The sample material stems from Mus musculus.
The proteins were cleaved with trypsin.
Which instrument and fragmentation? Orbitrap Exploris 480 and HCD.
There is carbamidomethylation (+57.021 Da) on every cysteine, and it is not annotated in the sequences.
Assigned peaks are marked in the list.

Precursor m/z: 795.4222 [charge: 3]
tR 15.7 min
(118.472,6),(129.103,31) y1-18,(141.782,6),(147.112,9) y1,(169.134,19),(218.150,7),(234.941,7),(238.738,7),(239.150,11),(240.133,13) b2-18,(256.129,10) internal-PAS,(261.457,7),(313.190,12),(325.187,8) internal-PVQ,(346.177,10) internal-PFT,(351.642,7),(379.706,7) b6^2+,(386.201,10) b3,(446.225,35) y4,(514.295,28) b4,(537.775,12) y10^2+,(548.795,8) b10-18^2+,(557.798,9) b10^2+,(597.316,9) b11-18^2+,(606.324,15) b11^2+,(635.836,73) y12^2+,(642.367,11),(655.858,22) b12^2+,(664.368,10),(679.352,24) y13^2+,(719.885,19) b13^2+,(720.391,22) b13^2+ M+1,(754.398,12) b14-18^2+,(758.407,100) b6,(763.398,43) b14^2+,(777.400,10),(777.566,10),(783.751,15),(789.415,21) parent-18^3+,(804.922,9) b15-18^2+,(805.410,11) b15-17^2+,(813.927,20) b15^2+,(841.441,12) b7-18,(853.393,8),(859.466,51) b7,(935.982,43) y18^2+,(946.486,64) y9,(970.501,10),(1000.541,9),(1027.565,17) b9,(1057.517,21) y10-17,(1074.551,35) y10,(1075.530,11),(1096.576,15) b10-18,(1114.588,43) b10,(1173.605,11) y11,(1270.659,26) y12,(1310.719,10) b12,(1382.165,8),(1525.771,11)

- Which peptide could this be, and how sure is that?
  KEQKPFTPASPVQSTPSKPSDK - almost certain

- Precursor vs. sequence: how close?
  The error is +2.7 ppm, given a calculated m/z of 795.4201.

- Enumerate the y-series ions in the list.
  y1, y4, y9, y10, y11, y12, y13 and y18.